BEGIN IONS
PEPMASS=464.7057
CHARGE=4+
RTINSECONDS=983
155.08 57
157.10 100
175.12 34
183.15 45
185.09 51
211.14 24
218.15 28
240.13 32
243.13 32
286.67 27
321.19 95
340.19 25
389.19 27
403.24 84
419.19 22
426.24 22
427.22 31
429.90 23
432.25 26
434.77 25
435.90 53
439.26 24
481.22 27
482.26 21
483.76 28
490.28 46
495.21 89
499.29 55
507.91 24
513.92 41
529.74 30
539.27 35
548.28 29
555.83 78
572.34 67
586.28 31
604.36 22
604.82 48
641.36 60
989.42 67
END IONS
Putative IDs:
1. EAEEKLPS[+79.9663]DTEKEDR 0.85
Modified residues: phosphorylation on S8
Elemental formula: C72H119N20O35P
Calculated mass: 1854.7884 Da
Matched intensity: 10%
Bond coverage: 3 of 14
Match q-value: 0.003
From protein: Reticulon-4 (Rtn4, Q99P72)
Protein positions: 946-960
Species: Mus musculus
Precursor neutral mass: 1854.794 Da
Residues the ladder does not order: E1-D9, T10-K12, E13-D14
Ions assigned: y1 175.12, y6²⁺ 389.19, y3 419.19, y8-H3PO4²⁺ 481.22, y9-H3PO4²⁺ 529.74, y10-H3PO4²⁺ 586.28

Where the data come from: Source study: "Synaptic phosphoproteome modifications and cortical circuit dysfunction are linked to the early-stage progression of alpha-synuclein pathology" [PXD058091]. Sample organism: Mus musculus. Recorded for this sample: strain: C57; material: sensorimotor cortex homogenate; treatment: monomeric alpha-synuclein (control); time: 3 months post-injection; extract: phosphopeptide enrichment (PolyMAC). Digestion was done with trypsin. Acquisition details: instrument Orbitrap Fusion Lumos, fragmentation HCD.